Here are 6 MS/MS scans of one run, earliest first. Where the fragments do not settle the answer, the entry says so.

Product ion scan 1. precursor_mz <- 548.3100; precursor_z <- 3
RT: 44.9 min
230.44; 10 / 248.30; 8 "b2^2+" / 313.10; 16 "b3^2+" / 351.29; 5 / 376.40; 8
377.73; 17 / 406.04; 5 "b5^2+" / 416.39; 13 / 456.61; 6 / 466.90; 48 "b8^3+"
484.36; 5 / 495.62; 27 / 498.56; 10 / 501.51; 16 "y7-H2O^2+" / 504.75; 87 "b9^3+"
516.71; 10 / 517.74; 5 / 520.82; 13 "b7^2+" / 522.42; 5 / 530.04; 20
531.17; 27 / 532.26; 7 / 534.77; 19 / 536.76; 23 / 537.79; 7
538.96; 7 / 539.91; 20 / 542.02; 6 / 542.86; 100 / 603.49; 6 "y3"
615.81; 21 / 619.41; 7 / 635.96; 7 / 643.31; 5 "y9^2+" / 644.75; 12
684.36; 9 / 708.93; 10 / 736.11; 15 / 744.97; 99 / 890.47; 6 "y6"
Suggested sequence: K(tmt)HEEGTEK(tmt)LN
Estimated probability: 0.50
Alternative assignments: (tmt)-KHEEGTEK(tmt)LN - 0.15
The peaks do not settle the modification site.

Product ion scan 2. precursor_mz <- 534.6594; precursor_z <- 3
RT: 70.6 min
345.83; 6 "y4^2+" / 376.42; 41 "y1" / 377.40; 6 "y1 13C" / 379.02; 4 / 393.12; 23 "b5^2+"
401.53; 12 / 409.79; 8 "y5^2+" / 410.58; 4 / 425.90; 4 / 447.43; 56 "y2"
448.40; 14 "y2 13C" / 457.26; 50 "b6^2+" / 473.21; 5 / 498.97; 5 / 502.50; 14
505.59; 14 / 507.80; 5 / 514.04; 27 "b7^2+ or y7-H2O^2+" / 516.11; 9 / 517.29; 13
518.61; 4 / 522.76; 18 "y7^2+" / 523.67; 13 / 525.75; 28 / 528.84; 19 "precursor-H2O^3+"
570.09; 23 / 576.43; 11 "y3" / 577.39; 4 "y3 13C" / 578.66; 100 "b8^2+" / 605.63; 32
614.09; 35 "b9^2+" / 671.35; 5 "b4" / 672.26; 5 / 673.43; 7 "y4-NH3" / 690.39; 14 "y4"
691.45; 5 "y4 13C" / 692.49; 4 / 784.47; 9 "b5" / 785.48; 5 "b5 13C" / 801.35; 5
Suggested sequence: (tmt)-KAELLQNEAK(tmt)
Estimated probability: 0.55
Alternative assignments: K(tmt)AELLQNEAK(tmt) - 0.40
The peaks do not settle the modification site.

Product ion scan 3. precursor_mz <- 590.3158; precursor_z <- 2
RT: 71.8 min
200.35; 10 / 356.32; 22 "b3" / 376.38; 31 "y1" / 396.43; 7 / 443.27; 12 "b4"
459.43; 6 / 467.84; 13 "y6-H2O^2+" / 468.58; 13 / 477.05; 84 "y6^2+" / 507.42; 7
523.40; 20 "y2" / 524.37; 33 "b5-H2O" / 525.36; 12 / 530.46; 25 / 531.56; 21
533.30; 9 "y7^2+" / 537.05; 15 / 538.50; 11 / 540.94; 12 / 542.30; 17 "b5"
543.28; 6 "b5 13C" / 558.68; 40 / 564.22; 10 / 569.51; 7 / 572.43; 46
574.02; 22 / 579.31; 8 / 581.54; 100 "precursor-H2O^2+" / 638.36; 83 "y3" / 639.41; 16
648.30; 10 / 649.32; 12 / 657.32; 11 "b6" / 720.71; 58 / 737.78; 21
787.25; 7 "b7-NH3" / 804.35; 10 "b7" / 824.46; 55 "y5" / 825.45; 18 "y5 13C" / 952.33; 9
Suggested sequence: NLQSVDM(ox)K(tmt)
Estimated probability: 0.99

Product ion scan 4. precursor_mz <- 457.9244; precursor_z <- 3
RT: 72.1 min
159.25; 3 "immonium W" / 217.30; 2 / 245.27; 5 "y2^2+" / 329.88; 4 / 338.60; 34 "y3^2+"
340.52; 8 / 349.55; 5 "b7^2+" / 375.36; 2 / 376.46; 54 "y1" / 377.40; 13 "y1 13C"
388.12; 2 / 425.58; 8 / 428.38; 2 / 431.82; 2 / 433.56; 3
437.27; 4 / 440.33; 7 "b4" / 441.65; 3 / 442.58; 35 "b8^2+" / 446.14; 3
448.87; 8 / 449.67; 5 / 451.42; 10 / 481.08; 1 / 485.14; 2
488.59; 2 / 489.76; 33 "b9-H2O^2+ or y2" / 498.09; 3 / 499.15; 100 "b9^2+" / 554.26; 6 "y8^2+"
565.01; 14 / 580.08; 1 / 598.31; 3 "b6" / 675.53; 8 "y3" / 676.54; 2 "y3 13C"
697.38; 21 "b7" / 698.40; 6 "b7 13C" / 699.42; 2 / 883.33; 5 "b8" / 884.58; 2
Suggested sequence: HQSSGTVWLK(tmt)
Estimated probability: 0.99

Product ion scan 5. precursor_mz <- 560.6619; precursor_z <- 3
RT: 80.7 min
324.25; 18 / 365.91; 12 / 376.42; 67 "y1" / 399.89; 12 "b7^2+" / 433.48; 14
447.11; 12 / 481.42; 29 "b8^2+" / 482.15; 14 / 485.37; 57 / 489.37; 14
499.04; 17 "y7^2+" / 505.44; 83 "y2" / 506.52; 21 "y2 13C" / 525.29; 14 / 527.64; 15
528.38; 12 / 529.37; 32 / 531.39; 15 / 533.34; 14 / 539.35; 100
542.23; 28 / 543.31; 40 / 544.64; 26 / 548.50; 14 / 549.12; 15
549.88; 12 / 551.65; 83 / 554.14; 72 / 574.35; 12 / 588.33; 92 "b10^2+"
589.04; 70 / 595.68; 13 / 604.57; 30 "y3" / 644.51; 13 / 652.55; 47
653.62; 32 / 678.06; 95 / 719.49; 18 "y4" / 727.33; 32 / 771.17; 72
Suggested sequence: K(tmt)ALAAGGYDVEK(tmt)
Estimated probability: 0.75
Alternative assignments: (tmt)-KALAAGGYDVEK(tmt) - 0.05
The peaks do not settle the modification site.

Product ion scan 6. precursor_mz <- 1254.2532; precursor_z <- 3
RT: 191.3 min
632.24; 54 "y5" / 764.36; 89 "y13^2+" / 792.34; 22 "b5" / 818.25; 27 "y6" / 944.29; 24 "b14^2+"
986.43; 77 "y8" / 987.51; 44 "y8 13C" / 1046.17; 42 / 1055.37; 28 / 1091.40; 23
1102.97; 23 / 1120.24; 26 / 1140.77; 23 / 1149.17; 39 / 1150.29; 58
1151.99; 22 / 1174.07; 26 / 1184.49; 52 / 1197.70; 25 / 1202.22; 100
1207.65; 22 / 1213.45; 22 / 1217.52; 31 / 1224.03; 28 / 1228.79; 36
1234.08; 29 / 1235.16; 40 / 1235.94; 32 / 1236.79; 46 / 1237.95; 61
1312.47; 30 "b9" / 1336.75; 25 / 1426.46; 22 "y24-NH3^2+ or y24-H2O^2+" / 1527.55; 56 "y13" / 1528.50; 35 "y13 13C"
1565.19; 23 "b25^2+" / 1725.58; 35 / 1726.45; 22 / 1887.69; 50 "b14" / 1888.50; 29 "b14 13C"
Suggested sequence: (tmt)-DGYVQVEEYIADLYSEEPGEEEPAWVQTER via the M+1 peak
Estimated probability: 0.90

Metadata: Organism: Mus musculus. Conditions of this sample: strain: C2C12; material: myoblast cells; treatment: APEX-galectin-1 proximity labeling; extract: streptavidin enrichment of biotinylated proteins. Proteins were subjected to digestion with trypsin. The mass spectrometer used was Orbitrap Fusion, with CID as the fragmentation method. The fragment scans are low resolution (about ±0.5 m/z).